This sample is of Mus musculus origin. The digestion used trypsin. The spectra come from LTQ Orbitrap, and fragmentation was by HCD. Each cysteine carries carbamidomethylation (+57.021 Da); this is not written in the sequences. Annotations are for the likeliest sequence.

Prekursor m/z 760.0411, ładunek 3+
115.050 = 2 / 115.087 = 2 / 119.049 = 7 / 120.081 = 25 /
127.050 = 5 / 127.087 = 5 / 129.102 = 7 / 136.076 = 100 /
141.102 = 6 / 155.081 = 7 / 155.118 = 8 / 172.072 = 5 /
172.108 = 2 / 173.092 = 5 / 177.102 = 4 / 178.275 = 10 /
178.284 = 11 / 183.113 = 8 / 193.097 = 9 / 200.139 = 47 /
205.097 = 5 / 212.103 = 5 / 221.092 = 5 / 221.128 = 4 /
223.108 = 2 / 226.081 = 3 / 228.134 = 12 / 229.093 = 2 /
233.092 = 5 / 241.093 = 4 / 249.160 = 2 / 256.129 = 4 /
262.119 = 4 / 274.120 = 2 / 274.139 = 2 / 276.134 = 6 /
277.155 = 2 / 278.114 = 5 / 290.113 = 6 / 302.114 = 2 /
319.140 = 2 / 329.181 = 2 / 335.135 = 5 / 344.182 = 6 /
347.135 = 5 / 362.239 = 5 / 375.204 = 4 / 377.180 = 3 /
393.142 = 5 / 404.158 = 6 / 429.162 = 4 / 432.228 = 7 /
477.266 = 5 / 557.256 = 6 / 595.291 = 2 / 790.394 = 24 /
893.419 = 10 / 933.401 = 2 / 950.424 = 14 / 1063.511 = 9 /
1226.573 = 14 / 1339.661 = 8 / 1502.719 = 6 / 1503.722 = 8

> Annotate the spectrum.
362.239 = y3+ +KSK | 477.266 = y4+ +D | 790.394 = y7+ +PSE | 950.424 = y8+ +C | 1063.511 = y9+ +L | 1226.573 = y10+ +Y | 1339.661 = y11+ +L | 1502.719 = y12+ +Y | 228.134 = b2+ +NI | 329.181 = b3+ +T | 129.102 = y1-H2O+ | 933.401 = y8-NH3+ | 200.139 = a2+ | 155.081 = internal-TA-H2O | 173.092 = internal-TA | 249.160 = internal-YL-CO | 256.129 = internal-TAT-H2O | 274.120 = internal-LC | 274.139 = internal-TAT | 276.134 = internal-FQ | 277.155 = internal-YL | 377.180 = internal-TFQ | 429.162 = internal-PSED | 557.256 = internal-PSEDK | 120.081 = imm(F) | 136.076 = imm(Y) | 1503.722 = y12+ isotope

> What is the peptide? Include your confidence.
NITATFQYLYLCPSEDKSK
Conf.: very high, 99%

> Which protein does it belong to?
SR-related and CTD-associated factor 4 (Scaf4, Q7TSH6), residues 91 to 109.

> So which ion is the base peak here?
That peak, m/z 136.076, is imm(Y): the immonium ion of tyrosine.